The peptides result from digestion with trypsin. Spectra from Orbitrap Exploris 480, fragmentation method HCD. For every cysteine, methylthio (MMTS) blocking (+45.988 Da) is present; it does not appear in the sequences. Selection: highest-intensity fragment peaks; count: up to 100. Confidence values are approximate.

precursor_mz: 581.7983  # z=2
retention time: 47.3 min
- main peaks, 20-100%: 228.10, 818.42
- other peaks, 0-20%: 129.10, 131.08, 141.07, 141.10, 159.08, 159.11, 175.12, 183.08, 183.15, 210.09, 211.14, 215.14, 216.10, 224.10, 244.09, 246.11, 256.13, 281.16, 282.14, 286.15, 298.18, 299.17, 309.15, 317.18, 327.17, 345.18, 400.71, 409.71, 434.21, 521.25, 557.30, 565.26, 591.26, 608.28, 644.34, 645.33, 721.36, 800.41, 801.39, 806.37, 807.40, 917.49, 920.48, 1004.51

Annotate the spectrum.
818.42 [y7], 228.10 [b3-H2O], 608.28 [y5], 183.15 [internal PL-CO], 409.71 [y7 2+], 721.36 [y6], 327.17 [b4-H2O], 211.14 [internal PL], 246.11 [b3], 159.08 [b2], 317.18 [a4], 175.12 [y1], 801.39 [y7-NH3], 1004.51 [y9], 521.25 [y4], 800.41 [y7-H2O], 131.08 [a2], 917.49 [y8], 141.07 [b2-H2O], 400.71 [y7-H2O 2+], 298.18 [internal PLS], 286.15 [y2-NH3], 591.26 [y5-NH3], 345.18 [b4]

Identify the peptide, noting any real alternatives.
#1 ASSVPLSSMQR 99%

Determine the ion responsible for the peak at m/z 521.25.
Assignment for m/z 521.25: y4, i.e. the last 4 residues (SMQR), charge 1+.

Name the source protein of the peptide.
Uncharacterized protein (Mp_6g02820, A0AAF6BMW8), residues 101 to 111; number of other genes with the same peptide: 1.